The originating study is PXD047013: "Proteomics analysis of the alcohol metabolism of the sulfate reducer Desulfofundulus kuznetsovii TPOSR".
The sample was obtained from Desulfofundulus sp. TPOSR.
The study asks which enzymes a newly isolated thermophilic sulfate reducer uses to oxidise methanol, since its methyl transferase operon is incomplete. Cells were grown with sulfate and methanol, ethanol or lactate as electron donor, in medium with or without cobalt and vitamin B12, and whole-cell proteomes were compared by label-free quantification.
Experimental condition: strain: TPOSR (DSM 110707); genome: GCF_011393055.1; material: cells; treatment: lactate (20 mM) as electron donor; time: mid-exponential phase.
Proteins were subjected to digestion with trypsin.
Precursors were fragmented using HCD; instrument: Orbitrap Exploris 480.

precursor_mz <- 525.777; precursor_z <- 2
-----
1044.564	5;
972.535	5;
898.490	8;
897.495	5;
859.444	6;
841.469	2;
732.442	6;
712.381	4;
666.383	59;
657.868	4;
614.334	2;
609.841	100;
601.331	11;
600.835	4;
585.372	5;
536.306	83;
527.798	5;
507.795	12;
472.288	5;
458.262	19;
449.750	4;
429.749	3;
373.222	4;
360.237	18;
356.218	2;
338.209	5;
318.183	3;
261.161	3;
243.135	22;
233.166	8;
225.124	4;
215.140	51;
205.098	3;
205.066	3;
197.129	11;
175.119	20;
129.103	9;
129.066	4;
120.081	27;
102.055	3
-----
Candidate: M(+15.99)GNFLVTPR
Probability: 90%
Chemical formula: C46H75N13O13S
Theoretical neutral mass: 1049.5328 Da
Matched intensity: 13%
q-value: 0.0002
Protein match: Cobalt-precorrin 3 C17-methyltransferase (SAMN02745219_00950, A0A1M6DKQ3)
Observed mass: 1049.539 Da
Order not shown by the fragments: M1-G2, T7-P8
Assigned peaks: 120.081 [imm. F], 175.119 [y1], 205.066 [b2], 373.222 [y3], 472.288 [y4], 585.372 [y5], 614.334 [b6-CH4SO], 732.442 [y6]